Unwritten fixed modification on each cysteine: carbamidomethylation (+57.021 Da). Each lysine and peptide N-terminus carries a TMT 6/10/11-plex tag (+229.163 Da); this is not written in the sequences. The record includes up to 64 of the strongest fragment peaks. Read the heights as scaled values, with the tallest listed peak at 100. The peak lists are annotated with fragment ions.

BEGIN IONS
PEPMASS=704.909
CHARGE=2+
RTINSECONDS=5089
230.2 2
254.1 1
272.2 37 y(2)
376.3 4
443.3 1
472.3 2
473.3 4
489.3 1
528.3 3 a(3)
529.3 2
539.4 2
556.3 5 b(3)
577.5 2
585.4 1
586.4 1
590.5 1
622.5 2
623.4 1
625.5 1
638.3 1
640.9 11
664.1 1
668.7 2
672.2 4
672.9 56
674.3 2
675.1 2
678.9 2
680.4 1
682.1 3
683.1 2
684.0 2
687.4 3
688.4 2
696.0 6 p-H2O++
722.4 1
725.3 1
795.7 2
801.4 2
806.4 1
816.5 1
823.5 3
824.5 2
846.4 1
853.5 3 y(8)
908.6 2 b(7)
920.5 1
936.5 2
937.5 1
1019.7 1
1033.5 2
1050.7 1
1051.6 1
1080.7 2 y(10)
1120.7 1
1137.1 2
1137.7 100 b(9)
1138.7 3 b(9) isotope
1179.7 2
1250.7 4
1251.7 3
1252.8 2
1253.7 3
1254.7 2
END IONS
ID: VNLPAALNDPR 0.95
Modified residues: only the fixed ones
Theoretical neutral mass: 1407.8037 Da
Share of listed intensity explained: 49%
Protein match: Vacuolar protein sorting-associated protein 54 (VPS54, Q9P1Q0)
Organism: Homo sapiens
Measured neutral mass: 1407.803 Da

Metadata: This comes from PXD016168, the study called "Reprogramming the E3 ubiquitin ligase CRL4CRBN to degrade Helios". Derived from Homo sapiens. Sample details: run type: fraction series; strain: Jurkat; material: cells; health: T-cell acute lymphoblastic leukemia cell line; time: 4 hours; tmt channels: vehicle (DMSO) x3, ALV1 1 µM, ALV2 1 µM; fraction: 9. Digested with trypsin. MS2 spectra: CID, acquired on Orbitrap Fusion Lumos. MS2 resolution: low (0.5 m/z tolerance).